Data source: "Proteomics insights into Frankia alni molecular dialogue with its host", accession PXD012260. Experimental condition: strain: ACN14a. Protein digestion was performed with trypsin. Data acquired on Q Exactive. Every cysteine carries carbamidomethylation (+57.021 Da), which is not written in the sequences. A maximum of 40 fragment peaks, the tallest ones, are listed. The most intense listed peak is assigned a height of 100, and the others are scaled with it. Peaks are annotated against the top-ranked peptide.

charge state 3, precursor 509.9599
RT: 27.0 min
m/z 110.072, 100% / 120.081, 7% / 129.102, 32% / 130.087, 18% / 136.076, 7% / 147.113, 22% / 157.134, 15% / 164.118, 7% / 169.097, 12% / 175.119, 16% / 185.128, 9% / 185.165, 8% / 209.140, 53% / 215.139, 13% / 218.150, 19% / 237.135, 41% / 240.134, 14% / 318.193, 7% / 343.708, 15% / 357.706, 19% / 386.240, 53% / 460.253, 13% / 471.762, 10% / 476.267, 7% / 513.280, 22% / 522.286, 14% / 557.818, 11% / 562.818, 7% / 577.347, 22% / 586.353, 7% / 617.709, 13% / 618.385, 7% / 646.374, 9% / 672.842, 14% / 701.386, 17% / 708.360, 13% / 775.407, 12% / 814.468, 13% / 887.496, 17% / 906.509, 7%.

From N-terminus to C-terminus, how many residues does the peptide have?
Residue count: 15.

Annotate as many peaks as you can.
Imm-H	110.07
a_2	209.14
y_4	386.24
b_2	237.14
y_1-H2O	129.10
y_1	147.11
b_6	577.35
b_10-H2O 2+	513.28
b_7 2+	357.71
y_2	218.15
y_1-NH3	130.09
y_7	701.39
internal LA-CO	157.13
internal PAA	240.13
b_10 2+	522.29
y_8	814.47
internal PA	169.10
b_9 2+	471.76
y_13 2+	646.37
internal LA	185.13
y_9 2+	476.27
b_3-H2O	318.19
b_11-H2O 2+	562.82
y_6	586.35

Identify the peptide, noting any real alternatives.
1) HVVLAGHLDTVPAAK, probability 0.99

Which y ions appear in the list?
y1, y2, y4, y6, y7, y8, y9 and y13.

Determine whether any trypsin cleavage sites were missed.
No missed sites.